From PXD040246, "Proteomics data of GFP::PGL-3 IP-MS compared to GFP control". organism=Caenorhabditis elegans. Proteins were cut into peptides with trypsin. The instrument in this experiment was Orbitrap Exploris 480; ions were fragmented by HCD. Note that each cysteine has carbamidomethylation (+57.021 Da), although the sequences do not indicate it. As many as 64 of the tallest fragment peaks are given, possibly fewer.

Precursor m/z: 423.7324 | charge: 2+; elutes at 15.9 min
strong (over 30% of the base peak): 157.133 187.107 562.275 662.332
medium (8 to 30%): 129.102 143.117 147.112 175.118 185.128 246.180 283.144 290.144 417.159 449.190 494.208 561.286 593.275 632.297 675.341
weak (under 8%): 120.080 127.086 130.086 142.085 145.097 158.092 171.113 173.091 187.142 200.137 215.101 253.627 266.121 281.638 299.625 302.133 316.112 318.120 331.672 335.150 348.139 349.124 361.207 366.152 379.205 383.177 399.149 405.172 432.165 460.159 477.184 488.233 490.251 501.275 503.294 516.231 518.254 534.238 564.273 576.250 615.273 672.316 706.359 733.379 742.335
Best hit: AITAEDVK - 0.99
Formula: C36H63N9O14; Calculated mass: 845.4494 Da; Error: +0.9 ppm; Matched intensity: 53%; Bond coverage: 6 of 7; From protein: ATP-dependent 6-phosphofructokinase 1 (pfk-1.1, Q9TZL8); Protein's organism: Caenorhabditis elegans; Precursor neutral mass: 845.450 Da; Order taken from the database: A1-I2
Peak annotations: 147.11: y1 | 246.18: y2 | 361.21: y3 | 490.25: y4 | 561.29: y5 | 662.33: y6 | 331.67: y6(2+) | 185.13: b2 | 129.10: y1-18 | 130.09: y1-17 | 379.21: y7-18(2+) | 157.13: a2 | 145.10: internal TA-28 | 173.09: internal TA | 187.11: internal DV-28 | 215.10: internal DV | 302.13: internal TAE | 316.11: internal AED | 417.16: internal TAED